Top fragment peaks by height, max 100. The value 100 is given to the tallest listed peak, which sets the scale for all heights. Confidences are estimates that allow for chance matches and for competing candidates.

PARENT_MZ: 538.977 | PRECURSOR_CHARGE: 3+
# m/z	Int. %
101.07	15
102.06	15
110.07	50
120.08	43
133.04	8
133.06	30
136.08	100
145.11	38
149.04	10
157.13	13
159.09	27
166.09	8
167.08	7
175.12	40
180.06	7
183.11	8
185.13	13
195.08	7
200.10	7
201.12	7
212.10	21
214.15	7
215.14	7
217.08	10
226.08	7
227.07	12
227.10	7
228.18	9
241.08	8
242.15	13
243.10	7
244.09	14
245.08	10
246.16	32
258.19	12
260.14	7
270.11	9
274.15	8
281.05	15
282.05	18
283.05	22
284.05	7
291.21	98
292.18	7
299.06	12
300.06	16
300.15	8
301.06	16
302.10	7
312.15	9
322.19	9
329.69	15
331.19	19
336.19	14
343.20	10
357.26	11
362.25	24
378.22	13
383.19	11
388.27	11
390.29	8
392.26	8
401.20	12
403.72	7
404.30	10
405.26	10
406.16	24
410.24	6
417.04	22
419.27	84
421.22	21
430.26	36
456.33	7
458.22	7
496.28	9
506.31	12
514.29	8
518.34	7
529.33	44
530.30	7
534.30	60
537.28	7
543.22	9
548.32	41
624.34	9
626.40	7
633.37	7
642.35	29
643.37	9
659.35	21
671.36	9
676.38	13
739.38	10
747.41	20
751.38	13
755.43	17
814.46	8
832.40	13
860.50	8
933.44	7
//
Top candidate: LADTLQILAQEGAK(itraq4) - very high, 99%
Calculated monoisotopic mass: 1613.9110 Da; Share of listed intensity explained: 32%; Backbone bonds with an ion: 12 of 13; Protein: Glutathione hydrolase 1 proenzyme (Ggt1, Q60928); Neutral mass: 1613.909 Da
Interpreted peaks: {"y1": 291.21, "y2": 362.25, "y3": 419.27, "y4": 548.32, "y5": 676.38, "y6": 747.41, "y7": 860.50, "b2": 185.13, "b3": 300.15, "b4": 401.20, "b5": 514.29, "b6": 642.35, "b7": 755.43, "y4-18": 530.30, "y5-17": 659.35, "y5-18(2+)": 329.69, "b4-18": 383.19, "b5-18": 496.28, "b6-18": 624.34, "a2": 157.13, "int TLQ": 343.20, "int DTLQ": 458.22, "immonium Q": 101.07, "immonium E": 102.06, "whole tag": 145.11}

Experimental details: Species of origin: Mus musculus. Experimental condition: material: sperm; itraq mix: Cmtm4 knockout and wild type. Digest: trypsin. Acquisition instrument: Q Exactive.